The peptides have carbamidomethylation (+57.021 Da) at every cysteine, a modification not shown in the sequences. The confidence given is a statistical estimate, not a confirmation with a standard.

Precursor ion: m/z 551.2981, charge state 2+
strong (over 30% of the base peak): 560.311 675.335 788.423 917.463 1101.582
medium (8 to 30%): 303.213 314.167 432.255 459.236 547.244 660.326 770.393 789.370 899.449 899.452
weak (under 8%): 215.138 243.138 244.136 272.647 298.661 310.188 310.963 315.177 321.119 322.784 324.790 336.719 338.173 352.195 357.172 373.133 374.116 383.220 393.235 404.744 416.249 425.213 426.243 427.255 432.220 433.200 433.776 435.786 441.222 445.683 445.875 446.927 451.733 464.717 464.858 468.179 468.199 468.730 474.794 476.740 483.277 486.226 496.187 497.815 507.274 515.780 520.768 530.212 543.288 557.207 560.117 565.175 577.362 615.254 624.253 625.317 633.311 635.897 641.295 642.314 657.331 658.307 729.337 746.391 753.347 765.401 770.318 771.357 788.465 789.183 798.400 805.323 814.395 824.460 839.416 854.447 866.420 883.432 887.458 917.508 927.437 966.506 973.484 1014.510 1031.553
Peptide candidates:
  ALELDQERK [very strong]
Modified residues: none; Chemical formula: C46H80N14O17; Calculated mass: 1100.5826 Da; Backbone bonds with an ion: 7 of 8; From protein: Radixin (RDX, Q32LP2); Location: 372-380; Protein's organism: Bos taurus; Measured neutral mass: 1100.582 Da; Order not fixed by the main ion series: R8-K9
Explained peaks:
* 303.213 = y2
* 314.167 = b3
* 338.173 = y5²⁺
* 357.172 = internal LDQ
* 373.133 = internal DQE
* 427.255 = b4
* 432.255 = y3
* 459.236 = y7²⁺
* 515.780 = y8²⁺
* 543.288 = y4-NH3
* 560.311 = y4
* 657.331 = y5-H2O
* 658.307 = y5-NH3
* 675.335 = y5
* 788.423 = y6
* 899.452 = y7-H2O
* 917.463 = y7
* 1101.582 = parent

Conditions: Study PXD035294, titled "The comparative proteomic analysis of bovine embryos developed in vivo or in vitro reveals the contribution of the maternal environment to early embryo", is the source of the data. Species of origin: Bos taurus. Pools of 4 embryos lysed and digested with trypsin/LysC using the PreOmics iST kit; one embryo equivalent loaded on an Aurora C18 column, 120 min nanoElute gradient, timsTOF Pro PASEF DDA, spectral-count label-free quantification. Sample conditions: material: pool of 4 embryos; time: 4-6 cell stage. Digestion was done with trypsin. Run on timsTOF.